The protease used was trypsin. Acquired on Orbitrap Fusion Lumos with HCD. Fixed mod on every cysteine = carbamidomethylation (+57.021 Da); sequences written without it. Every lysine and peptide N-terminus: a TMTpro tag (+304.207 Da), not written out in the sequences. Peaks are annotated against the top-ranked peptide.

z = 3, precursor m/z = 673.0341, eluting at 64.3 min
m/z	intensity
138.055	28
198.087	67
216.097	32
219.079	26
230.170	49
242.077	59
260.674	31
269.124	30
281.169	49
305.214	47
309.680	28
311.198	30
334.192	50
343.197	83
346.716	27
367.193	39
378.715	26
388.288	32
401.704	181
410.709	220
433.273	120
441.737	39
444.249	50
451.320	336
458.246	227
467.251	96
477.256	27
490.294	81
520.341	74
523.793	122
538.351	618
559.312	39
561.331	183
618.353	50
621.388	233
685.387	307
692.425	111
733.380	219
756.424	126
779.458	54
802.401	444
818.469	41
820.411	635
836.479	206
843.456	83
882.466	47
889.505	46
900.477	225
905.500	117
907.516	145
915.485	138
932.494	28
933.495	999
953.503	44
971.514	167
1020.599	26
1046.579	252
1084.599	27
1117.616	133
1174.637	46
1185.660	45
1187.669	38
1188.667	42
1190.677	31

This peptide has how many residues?
A total of 15 residues.

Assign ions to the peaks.
198.09 -> internal AGS-H2O, 216.10 -> internal AGS, 219.08 -> internal AM(+15.99), 260.67 -> y2-H2O(2+), 305.21 -> cleaved tag, 311.20 -> y3-CH4SO(2+), 334.19 -> y3-H2O(2+), 343.20 -> y3(2+), 346.72 -> y4-CH4SO(2+), 378.72 -> y4(2+), 433.27 -> b1, 441.74 -> y6-H2O(2+), 451.32 -> y1, 477.26 -> y7-H2O(2+), 490.29 -> b2, 520.34 -> y2-H2O, 538.35 -> y2, 561.33 -> b3, 618.35 -> b4, 621.39 -> y3-CH4SO, 685.39 -> y3, 692.43 -> y4-CH4SO, 733.38 -> b5, 756.42 -> y4, 779.46 -> y5-CH4SO, 802.40 -> b6-H2O, 820.41 -> b6, 836.48 -> y6-CH4SO, 843.46 -> y5, 882.47 -> y6-H2O, 900.48 -> y6, 905.50 -> a7, 907.52 -> y7-CH4SO, 915.49 -> b7-H2O, 933.50 -> b7, 953.50 -> y7-H2O, 971.51 -> y7, 1020.60 -> y8-CH4SO, 1046.58 -> b8, 1084.60 -> y8, 1117.62 -> b9, 1174.64 -> b10

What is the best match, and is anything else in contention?
QGAGDSLIAGSAM(+15.99)SK
Estimated probability: 99%